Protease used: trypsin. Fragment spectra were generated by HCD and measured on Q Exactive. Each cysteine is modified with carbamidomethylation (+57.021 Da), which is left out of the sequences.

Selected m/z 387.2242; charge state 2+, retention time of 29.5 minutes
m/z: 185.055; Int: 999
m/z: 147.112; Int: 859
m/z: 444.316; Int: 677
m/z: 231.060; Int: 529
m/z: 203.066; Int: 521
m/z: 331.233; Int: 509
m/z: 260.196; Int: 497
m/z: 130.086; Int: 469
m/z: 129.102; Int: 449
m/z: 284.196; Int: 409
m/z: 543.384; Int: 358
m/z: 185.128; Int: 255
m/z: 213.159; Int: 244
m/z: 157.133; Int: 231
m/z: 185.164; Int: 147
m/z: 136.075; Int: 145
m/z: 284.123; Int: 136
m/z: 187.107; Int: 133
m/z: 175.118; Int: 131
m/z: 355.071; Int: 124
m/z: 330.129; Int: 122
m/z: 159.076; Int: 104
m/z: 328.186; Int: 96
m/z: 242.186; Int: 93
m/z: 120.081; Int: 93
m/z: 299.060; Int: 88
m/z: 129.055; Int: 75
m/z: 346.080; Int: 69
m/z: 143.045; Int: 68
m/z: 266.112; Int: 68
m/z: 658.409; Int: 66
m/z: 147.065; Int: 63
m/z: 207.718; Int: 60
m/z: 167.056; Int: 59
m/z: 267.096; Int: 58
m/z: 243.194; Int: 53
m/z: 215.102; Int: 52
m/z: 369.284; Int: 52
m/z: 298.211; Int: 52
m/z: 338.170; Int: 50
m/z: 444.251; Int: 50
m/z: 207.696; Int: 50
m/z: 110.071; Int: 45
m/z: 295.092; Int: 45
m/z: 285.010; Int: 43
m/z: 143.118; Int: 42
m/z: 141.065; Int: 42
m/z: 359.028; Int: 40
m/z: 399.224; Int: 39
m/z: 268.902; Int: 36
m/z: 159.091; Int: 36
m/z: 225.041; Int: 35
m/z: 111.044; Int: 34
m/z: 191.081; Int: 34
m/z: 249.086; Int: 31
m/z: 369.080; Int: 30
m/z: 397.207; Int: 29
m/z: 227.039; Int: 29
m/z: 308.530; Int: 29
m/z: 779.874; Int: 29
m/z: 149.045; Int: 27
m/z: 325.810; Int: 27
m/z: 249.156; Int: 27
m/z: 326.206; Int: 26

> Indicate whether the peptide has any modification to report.
None to report.

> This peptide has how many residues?
7 amino acid residues.

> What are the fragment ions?
129.102 → y1-H2O+
130.086 → y1-NH3+
147.112 → y1+
157.133 → int. LA-CO
185.128 → int. LA
185.164 → int. VL-CO
187.107 → int. DV-CO
203.066 → a2+
213.159 → int. VL
215.102 → int. DV
231.060 → b2+
242.186 → y2-H2O+
260.196 → y2+
284.196 → int. VLA
298.211 → int. LAI
328.186 → int. DVL
330.129 → b3+
331.233 → y3+
399.224 → int. DVLA
444.316 → y4+
543.384 → y5+
658.409 → y6+

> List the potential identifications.
1. DDVLAIK (confident)